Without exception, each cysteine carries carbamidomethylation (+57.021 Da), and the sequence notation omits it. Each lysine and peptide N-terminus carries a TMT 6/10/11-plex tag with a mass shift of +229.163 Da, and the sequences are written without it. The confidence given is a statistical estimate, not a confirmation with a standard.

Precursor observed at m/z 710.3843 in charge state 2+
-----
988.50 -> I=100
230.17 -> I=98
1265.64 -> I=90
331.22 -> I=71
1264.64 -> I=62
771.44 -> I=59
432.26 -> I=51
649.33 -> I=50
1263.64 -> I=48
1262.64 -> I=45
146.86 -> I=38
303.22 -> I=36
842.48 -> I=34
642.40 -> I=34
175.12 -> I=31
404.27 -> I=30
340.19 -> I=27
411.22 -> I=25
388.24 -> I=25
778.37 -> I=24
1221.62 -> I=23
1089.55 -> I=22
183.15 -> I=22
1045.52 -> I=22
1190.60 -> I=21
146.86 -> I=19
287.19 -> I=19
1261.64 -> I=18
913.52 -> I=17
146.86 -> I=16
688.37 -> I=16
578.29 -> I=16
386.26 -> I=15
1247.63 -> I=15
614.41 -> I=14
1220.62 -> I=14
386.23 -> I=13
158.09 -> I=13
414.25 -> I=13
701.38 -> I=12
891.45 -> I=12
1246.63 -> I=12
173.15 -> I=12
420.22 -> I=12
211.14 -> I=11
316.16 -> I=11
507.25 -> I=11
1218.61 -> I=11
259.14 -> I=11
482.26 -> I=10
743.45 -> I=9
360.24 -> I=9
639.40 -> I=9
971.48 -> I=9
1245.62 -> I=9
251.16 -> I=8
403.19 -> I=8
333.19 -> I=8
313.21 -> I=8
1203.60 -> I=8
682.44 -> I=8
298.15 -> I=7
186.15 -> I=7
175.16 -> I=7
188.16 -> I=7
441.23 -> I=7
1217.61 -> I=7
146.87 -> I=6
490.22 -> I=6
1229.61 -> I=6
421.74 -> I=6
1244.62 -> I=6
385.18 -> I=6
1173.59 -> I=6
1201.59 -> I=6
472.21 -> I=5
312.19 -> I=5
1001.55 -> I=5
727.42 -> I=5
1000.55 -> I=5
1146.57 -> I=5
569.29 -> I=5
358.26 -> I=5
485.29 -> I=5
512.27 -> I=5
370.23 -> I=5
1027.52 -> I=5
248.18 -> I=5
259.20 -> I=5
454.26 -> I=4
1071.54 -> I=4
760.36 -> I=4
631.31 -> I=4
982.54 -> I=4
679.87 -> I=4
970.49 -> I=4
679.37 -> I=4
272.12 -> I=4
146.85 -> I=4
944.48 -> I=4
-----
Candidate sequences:
#1 TTPIEAASSGTR (near certain, 99%)
Mods: only the fixed ones
Chemical formula: C56[13C]4H103N16[15N]O22
Calculated mass: 1418.7568 Da
Cleavages seen: 10 of 11
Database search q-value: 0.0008
Protein's organism: Homo sapiens
Residues the ladder does not order: G10-T11
What each peak is: 175.12 y1 | 333.19 y3 | 420.22 y4 | 507.25 y5 | 578.29 y6 | 649.33 y7 | 778.37 y8 | 891.45 y9 | 988.50 y10 | 1089.55 y11 | 331.22 b1 | 432.26 b2 | 642.40 b4 | 771.44 b5 | 842.48 b6 | 913.52 b7 | 1000.55 b8 | 158.09 y1-NH3 | 259.14 y2-NH3 | 316.16 y3-NH3 | 403.19 y4-NH3 | 490.22 y5-NH3 | 631.31 y7-H2O | 760.36 y8-H2O | 970.49 y10-H2O | 971.48 y10-NH3 | 1071.54 y11-H2O | 414.25 b2-H2O | 982.54 b8-H2O | 303.22 a1 | 404.27 a2 | 614.41 a4 | 743.45 a5 | 701.38 p-H2O^2+ | 183.15 int. PI-CO | 211.14 int. PI | 272.12 int. EAA | 312.19 int. TPI | 340.19 int. PIE | 411.22 int. PIEA | 441.23 int. TPIE | 482.26 int. PIEAA | 569.29 int. PIEAAS | 230.17 intact tag | 1001.55 b8 isotope

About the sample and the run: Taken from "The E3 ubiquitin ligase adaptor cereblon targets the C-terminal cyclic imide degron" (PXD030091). Species in the dataset: Homo sapiens and Bos taurus. Experimental condition: strain: MM.1S; material: cells. Digest: trypsin. The measurements used Orbitrap Fusion Lumos as the mass spectrometer and HCD for fragmentation.